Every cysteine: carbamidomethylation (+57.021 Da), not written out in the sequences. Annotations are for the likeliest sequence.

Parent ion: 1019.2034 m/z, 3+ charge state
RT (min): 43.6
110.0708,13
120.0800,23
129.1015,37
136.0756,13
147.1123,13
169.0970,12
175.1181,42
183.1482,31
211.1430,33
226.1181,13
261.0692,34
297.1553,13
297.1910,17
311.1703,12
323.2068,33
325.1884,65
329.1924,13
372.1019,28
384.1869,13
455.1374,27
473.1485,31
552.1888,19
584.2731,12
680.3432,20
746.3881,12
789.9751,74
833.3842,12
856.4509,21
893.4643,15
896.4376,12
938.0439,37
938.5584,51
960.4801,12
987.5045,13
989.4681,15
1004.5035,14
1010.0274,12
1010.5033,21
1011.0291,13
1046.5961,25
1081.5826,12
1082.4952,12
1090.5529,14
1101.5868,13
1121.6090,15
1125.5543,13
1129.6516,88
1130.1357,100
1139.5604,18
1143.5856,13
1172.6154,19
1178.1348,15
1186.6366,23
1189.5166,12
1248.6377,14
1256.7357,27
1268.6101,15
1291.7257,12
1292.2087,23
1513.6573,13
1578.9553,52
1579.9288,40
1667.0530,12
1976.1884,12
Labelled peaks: 175.1181 (y1 +R), 1046.5961 (y9), 1256.7357 (y11 +PI), 1578.9553 (y14 +PPK), 789.9751 (y14(2+)), 938.0439 (y17(2+) +PQA), 1129.6516 (y21(2+)), 1186.6366 (y22(2+) +N), 1291.7257 (y24(2+) +PL), 1178.1348 (y22-NH3(2+)), 297.1553 (int PQA), 323.2068 (int PPK), 325.1884 (int PLN), 384.1869 (int PASQ), 120.0800 (imm(F))
Candidate peptides:
  EDQTPLNPASQPQAPPKPIPSFKVLEAR (high, 90%)
Modified residues: none
Chemical formula: C137H219N37O42
Precursor error: -8.3 ppm
Neutral mass: 3054.588 Da

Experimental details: Sample conditions: run type: standard. Frag. method: HCD. The sample consists of synthetic peptides.